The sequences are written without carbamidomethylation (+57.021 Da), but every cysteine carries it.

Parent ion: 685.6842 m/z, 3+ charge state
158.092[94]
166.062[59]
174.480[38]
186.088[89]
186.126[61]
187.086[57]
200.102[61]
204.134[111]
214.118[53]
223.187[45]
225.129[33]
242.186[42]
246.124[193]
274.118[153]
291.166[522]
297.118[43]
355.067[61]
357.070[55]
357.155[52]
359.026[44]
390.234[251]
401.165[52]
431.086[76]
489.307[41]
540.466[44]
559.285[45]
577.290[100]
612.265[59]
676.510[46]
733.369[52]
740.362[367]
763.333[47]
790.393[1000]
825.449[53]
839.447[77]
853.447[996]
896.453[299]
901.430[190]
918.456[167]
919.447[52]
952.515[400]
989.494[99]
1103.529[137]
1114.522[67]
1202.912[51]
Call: KLYGDYLVNAQGEDVVSGK
Est. probability: 99%
PTMs: none; Formula: C91H143N23O31; Mass error: -0.6 ppm; Matched intensity: 74%; Backbone bonds with an ion: 13 of 18; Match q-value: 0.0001; Precursor neutral mass: 2054.031 Da
Marked peaks:
| m/z | ion |
|---|---|
| 158.092 | int(NA-CO) |
| 186.088 | int(NA) |
| 200.102 | int(AQ) |
| 204.134 | y2 |
| 214.118 | int(VN) |
| 242.186 | b2 |
| 291.166 | y3 |
| 390.234 | y4 |
| 401.165 | int(GEDV) |
| 489.307 | y5 |
| 559.285 | b5-H2O |
| 577.290 | b5 |
| 733.369 | y7 |
| 740.362 | b6 |
| 790.393 | y8 |
| 825.449 | a7 |
| 853.447 | b7 |
| 901.430 | y9-NH3 |
| 918.456 | y9 |
| 952.515 | b8 |
| 989.494 | y10 |
| 1103.529 | y11 |

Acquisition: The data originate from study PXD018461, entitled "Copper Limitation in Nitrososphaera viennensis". The biological material was derived from Nitrososphaera viennensis EN76. Recorded for this sample: strain: EN76; material: cells; treatment: copper limitation (TETA chelator); time: 13 days; extract: TRIzol protein extract. The protein sample was treated with trypsin for digestion. Instrument of acquisition: Q Exactive Plus. Charge deconvolution was applied to those fragments whose charge was readable.